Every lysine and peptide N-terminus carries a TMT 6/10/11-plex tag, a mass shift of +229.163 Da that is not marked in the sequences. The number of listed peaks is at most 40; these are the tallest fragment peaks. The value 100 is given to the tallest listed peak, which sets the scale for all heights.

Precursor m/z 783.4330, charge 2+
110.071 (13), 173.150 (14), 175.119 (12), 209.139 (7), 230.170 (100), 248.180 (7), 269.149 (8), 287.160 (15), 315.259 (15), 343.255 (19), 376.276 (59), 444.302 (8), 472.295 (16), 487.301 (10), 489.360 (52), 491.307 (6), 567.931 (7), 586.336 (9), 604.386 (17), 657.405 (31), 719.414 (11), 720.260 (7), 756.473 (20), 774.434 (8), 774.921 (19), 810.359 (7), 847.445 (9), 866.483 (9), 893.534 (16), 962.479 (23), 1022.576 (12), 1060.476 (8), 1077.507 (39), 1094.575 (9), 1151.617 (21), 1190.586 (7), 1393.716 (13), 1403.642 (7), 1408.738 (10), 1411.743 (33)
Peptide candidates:
- LENNFDDIK, probability 0.99
Chemical formula: C64[13C]8H114N14[15N]2O22
Monoisotopic mass: 1564.8503 Da
Mass error: +0.8 ppm
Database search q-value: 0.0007
Neutral mass: 1564.851 Da
Peak labels: 230.170: cleaved tag, 315.259: a1, 343.255: b1, 376.276: y1, 444.302: a2, 472.295: b2, 489.360: y2, 586.336: b3, 604.386: y3, 719.414: y4, 774.434: precursor-H2O++, 774.921: precursor-NH3++, 847.445: b5, 866.483: y5, 962.479: b6, 1060.476: b7-NH3, 1077.507: b7, 1094.575: y7, 1190.586: b8

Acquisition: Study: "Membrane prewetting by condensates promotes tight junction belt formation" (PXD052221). The specimen is from Canis lupus familiaris. Experimental condition: strain: MDCK-II. Protease for the digest: trypsin. Instrument: Orbitrap Fusion Lumos.